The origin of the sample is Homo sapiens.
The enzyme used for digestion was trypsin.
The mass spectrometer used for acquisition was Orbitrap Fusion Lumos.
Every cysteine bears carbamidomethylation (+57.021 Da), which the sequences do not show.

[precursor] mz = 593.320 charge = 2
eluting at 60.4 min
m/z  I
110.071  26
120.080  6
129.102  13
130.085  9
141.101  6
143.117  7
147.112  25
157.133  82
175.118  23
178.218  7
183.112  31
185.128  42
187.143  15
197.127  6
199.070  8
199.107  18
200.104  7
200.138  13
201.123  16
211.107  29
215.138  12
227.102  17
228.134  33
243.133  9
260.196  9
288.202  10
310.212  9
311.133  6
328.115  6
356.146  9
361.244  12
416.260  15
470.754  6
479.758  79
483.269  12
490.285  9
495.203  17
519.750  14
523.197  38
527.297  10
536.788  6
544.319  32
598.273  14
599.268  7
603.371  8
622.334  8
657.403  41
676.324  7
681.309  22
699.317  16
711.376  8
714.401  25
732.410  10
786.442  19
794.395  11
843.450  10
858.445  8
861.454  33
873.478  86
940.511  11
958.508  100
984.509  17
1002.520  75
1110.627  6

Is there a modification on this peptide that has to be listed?
Yes. What should be reported: formylation on T5.

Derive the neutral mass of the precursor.
Neutral mass: 1184.625 Da; formula: (m/z − 1.00728) × 2.

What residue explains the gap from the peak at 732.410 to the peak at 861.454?
For a gap of 129.044, the match is glutamate (E), with residue mass 129.043.

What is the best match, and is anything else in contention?
#1 INPET[Formyl]LETIK (high, 90%)

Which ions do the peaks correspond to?
y1-H2O (129.102) | y1-NH3 (130.085) | y1 (147.112) | a2 (200.138) | b2-NH3 (211.107) | b2 (228.134) | y2 (260.196) | int(PET[Formyl]) (356.146) | y3 (361.244) | y8-H2O 2+ (470.754) | y8 2+ (479.758) | y4 (490.285) | int(PET[Formyl]LE) (598.273) | y5 (603.371) | int(PET[Formyl]LET) (699.317) | y6-H2O (714.401) | y6 (732.410) | y7-H2O (843.450) | y7 (861.454) | y8 (958.508)

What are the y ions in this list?
y1, y2, y3, y4, y5, y6, y7 and y8.

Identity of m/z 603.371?
Identity of m/z 603.371: y5 - the last 5 residues (LETIK), charge 1+.

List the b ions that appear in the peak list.
b2.